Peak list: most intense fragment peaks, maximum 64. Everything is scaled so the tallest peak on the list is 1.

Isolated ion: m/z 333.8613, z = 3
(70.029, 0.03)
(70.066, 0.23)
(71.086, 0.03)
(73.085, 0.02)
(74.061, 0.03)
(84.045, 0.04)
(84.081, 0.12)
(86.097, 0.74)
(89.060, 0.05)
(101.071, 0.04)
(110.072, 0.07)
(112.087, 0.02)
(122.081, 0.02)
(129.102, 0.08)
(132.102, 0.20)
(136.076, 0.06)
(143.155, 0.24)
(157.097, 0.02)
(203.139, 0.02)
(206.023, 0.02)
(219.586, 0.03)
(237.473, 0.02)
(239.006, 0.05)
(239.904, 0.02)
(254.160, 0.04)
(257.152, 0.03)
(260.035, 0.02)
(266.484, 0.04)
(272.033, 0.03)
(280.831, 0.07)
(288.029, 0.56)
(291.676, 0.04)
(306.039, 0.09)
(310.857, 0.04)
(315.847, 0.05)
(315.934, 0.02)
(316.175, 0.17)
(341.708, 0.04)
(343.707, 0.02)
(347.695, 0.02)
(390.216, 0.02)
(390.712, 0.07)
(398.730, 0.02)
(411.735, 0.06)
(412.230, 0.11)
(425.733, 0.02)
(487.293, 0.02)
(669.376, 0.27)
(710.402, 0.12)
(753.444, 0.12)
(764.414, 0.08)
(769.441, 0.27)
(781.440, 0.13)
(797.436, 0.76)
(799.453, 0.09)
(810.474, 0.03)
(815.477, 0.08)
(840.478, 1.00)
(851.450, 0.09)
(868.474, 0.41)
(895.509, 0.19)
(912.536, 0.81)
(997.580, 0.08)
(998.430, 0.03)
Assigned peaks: 70.066 imm. P, 74.061 imm. T, 84.045 imm. Q-17, 86.097 imm. L/I, 101.071 imm. Q, 112.087 imm. R-17, 132.102 y1, 157.097 a2, 203.139 y2, 254.160 int(PR), 390.216 b7-18^2, 390.712 b7-17^2, 425.733 b8-18^2, 487.293 y4, 669.376 b6, 710.402 int(PRTARQ), 769.441 a7, 797.436 b7, 815.477 y7, 840.478 a8, 851.450 b8-17, 868.474 b8, 895.509 y8-17, 912.536 y8
Assignment: SPRTARQAL 0.99
Mods: none; Calculated monoisotopic mass: 998.5621 Da; Precursor mass error: -0.1 ppm; Explained intensity: 66%; Bond coverage: 6 of 8; Species: Homo sapiens; Precursor neutral mass: 998.562 Da

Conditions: The sample derives from Homo sapiens. Sample details: extract: MHC class I immunoprecipitated peptides. Peptides analyzed as is, no protease digest. Note that the instrument was orbitrap.